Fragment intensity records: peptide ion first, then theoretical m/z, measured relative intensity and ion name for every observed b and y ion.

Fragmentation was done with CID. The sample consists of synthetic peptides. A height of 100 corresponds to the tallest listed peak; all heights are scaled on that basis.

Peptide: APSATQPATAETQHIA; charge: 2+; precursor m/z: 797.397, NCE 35
256.129 1 b(3)
327.166 3 b(4)
340.198 4 y(3)
428.214 4 b(5)
468.257 1 y(4)
556.273 26 b(6)
569.304 5 y(5)
653.325 1 b(7)
696.331 67 b(14)^2+
698.347 8 y(6)
713.352 2 y(14)^2+
724.362 4 b(8)
752.873 48 b(15)^2+
761.878 5 y(15)^2+
769.384 9 y(7)
825.410 3 b(9)
870.432 8 y(8)
896.447 3 b(10)
941.469 3 y(9)
1025.490 6 b(11)
1038.521 100 y(10)
1126.537 2 b(12)
1166.580 7 y(11)
1254.596 7 b(13)
1267.628 8 y(12)
1338.665 2 y(13)
1425.697 3 y(14)

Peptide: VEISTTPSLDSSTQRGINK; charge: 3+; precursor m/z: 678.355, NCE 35
229.118 8 b(2)
342.202 3 b(3)
429.234 1 b(4)
530.282 2 b(5)
631.330 2 b(6)
653.341 1 y(12)^2+
701.868 17 y(13)^2+
752.392 12 y(14)^2+
801.902 9 b(15)^2+
802.916 17 y(15)^2+
815.415 2 b(8)
846.432 53 y(16)^2+
903.501 100 y(8)
967.495 4 y(18)^2+

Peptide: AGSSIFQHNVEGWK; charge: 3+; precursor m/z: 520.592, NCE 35
390.214 3 y(3)
416.214 2 b(5)
435.217 4 y(7)^2+
471.725 100 b(9)^2+
499.246 6 y(8)^2+
572.780 24 y(9)^2+
618.325 1 y(5)
629.322 8 y(10)^2+
672.838 18 y(11)^2+
707.331 3 b(13)^2+
716.354 18 y(12)^2+
732.367 1 y(6)
744.865 7 y(13)^2+

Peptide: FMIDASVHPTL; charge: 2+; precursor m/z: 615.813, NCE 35
233.150 3 y(2)
279.116 50 b(2)
283.668 1 y(5)^2+
327.184 2 y(6)^2+
330.202 20 y(3)
392.200 10 b(3)
451.215 2 b(8)^2+
467.261 28 y(4)
476.759 8 y(9)^2+
499.742 4 b(9)^2+
507.227 12 b(4)
542.279 9 y(10)^2+
550.266 56 b(10)^2+
566.330 8 y(5)
578.264 22 b(5)
653.362 26 y(6)
665.296 2 b(6)
724.399 17 y(7)
764.365 8 b(7)
839.426 55 y(8)
901.424 21 b(8)
952.510 100 y(9)
998.476 4 b(9)
1083.550 5 y(10)
1099.524 3 b(10)

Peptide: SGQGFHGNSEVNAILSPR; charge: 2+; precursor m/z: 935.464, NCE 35
272.172 3 y(2)
330.141 2 b(4)
359.204 15 y(3)
472.288 17 y(4)
477.209 2 b(5)
543.301 1 y(10)^2+
585.372 17 y(5)
600.323 3 y(11)^2+
607.763 3 b(12)^2+
614.268 23 b(6)
643.281 4 b(13)^2+
656.409 11 y(6)
671.290 10 b(7)
697.363 54 y(13)^2+
699.823 3 b(14)^2+
770.452 31 y(7)
785.333 16 b(8)
799.882 32 b(16)^2+
848.408 2 b(17)^2+
863.437 7 y(16)^2+
869.520 26 y(8)
872.365 10 b(9)
891.948 15 y(17)^2+
998.563 13 y(9)
1001.407 13 b(10)
1085.595 29 y(10)
1100.476 18 b(11)
1199.638 26 y(11)
1214.518 9 b(12)
1256.659 100 y(12)
1285.556 12 b(13)
1393.718 35 y(13)
1398.640 20 b(14)
1511.724 24 b(15)
1540.787 2 y(14)
1597.808 2 y(15)
1598.756 11 b(16)
1695.808 2 b(17)

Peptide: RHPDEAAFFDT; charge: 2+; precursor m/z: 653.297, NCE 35
235.092 3 y(2)
294.167 9 b(2)
353.667 1 b(6)^2+
382.161 2 y(3)
389.186 7 b(7)^2+
462.720 23 b(8)^2+
506.247 8 b(4)
529.229 3 y(4)
536.254 33 b(9)^2+
593.767 100 b(10)^2+
600.266 1 y(5)
635.290 9 b(5)
706.327 5 b(6)
777.364 17 b(7)
800.346 2 y(7)
924.432 21 b(8)
1012.426 7 y(9)
1071.501 6 b(9)

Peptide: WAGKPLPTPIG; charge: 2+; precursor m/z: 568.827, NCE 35
189.123 2 y(2)
258.124 17 b(2)
270.650 1 b(5)^2+
286.176 85 y(3)
315.145 4 b(3)
327.192 2 b(6)^2+
387.224 4 y(4)
426.242 9 b(8)^2+
440.269 5 y(9)^2+
443.240 13 b(4)
474.769 21 b(9)^2+
475.787 5 y(10)^2+
484.277 30 y(5)
531.311 73 b(10)^2+
540.293 30 b(5)
597.361 1 y(6)
653.377 39 b(6)
694.413 30 y(7)
750.430 5 b(7)
822.508 4 y(8)
851.477 100 b(8)
879.530 76 y(9)
948.530 2 b(9)
950.567 13 y(10)

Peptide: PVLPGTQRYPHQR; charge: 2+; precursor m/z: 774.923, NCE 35
303.178 10 y(2)
310.213 19 b(3)
407.265 1 b(4)
425.251 3 b(8)^2+
428.730 4 y(6)^2+
440.236 5 y(3)
464.287 5 b(5)
492.760 5 y(7)^2+
506.782 3 b(9)^2+
537.289 88 y(4)
543.284 5 y(8)^2+
555.309 3 b(10)^2+
565.334 3 b(6)
620.321 100 y(10)^2+
623.838 8 b(11)^2+
676.863 27 y(11)^2+
687.867 21 b(12)^2+
693.393 6 b(7)
700.353 86 y(5)
726.397 17 y(12)^2+
849.494 39 b(8)
856.454 3 y(6)
984.512 25 y(7)
1012.557 36 b(9)
1085.560 1 y(8)
1109.610 4 b(10)
1142.581 1 y(9)
1239.634 14 y(10)
1246.669 18 b(11)
1374.728 65 b(12)

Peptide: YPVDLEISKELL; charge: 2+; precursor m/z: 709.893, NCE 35
245.186 11 y(2)
261.123 9 b(2)
360.192 10 b(3)
374.229 2 y(3)
475.219 19 b(4)
502.324 13 y(4)
523.282 4 b(9)^2+
530.300 2 y(9)^2+
579.834 14 y(10)^2+
587.803 39 b(10)^2+
588.303 26 b(5)
589.356 35 y(5)
628.361 21 y(11)^2+
644.345 100 b(11)^2+
702.440 19 y(6)
717.345 13 b(6)
830.429 30 b(7)
831.482 31 y(7)
917.461 9 b(8)
944.566 18 y(8)
1045.556 18 b(9)
1059.593 28 y(9)
1158.662 14 y(10)
1174.599 29 b(10)
1255.714 2 y(11)
1287.683 5 b(11)

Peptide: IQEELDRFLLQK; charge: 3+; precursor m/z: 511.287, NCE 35
242.150 6 b(2)
402.758 1 y(6)^2+
500.235 3 b(4)
516.814 2 y(8)^2+
581.335 7 y(9)^2+
645.856 100 y(10)^2+
709.886 33 y(11)^2+

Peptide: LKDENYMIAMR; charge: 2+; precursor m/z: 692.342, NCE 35
242.186 9 b(2)
306.159 5 y(2)
357.213 6 b(3)
377.197 19 y(3)
486.256 5 b(4)
490.281 16 y(4)
504.247 2 b(8)^2+
539.766 1 b(9)^2+
600.299 9 b(5)
605.286 1 b(10)^2+
621.321 28 y(5)
635.800 36 y(10)^2+
763.362 6 b(6)
784.384 22 y(6)
894.403 8 b(7)
898.427 27 y(7)
1007.487 17 b(8)
1027.470 23 y(8)
1078.524 7 b(9)
1142.497 100 y(9)
1209.564 6 b(10)

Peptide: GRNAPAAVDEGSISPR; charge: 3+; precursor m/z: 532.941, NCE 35
175.119 2 y(1)
272.172 29 y(2)
319.672 7 b(7)^2+
359.204 82 y(3)
369.206 33 b(8)^2+
373.196 3 y(7)^2+
399.210 2 b(4)
426.720 17 b(9)^2+
430.709 8 y(8)^2+
472.288 23 y(4)
480.243 8 y(9)^2+
491.241 71 b(10)^2+
496.263 1 b(5)
515.762 5 y(10)^2+
519.752 25 b(11)^2+
559.320 15 y(5)
563.268 30 b(12)^2+
567.300 3 b(6)
599.807 4 y(12)^2+
616.341 36 y(6)
619.810 100 b(13)^2+
638.337 16 b(7)
663.326 64 b(14)^2+
711.852 2 b(15)^2+
737.405 14 b(8)
745.384 9 y(7)
852.432 5 b(9)
860.411 16 y(8)